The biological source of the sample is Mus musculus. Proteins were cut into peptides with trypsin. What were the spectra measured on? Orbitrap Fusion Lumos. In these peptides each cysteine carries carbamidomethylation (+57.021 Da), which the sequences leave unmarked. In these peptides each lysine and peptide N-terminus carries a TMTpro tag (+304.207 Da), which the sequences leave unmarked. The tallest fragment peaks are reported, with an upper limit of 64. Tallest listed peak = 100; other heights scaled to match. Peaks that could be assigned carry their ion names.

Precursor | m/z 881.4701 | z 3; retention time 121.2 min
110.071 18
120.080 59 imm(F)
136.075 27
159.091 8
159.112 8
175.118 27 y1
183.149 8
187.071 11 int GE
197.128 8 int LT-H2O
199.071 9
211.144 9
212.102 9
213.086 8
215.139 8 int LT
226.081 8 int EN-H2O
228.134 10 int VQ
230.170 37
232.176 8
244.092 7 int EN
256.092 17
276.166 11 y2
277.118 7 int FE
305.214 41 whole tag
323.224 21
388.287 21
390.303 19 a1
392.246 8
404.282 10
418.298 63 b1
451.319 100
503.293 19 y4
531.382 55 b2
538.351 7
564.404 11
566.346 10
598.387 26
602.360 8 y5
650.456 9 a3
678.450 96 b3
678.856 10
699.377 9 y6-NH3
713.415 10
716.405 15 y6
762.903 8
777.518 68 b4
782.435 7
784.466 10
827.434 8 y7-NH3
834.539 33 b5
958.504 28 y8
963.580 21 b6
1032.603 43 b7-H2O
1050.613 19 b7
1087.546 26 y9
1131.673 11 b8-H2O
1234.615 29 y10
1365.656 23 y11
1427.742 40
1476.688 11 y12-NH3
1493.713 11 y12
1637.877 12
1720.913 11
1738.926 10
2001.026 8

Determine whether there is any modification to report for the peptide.
None to report.

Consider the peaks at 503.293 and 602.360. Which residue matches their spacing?
For a gap of 99.067, the match is valine (V), with residue mass 99.068.

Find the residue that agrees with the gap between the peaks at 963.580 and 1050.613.
Observed difference: 87.033. Matching residue: serine (S). Residue mass: 87.032.

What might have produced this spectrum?
ILFVGESVQMFENQNVNLTR
Certainty: high, 99%
Next best: none

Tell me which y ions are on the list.
y1, y2, y4, y5, y6, y8, y9, y10, y11 and y12.

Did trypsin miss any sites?
Zero.

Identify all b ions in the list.
b1, b2, b3, b4, b5, b6 and b7.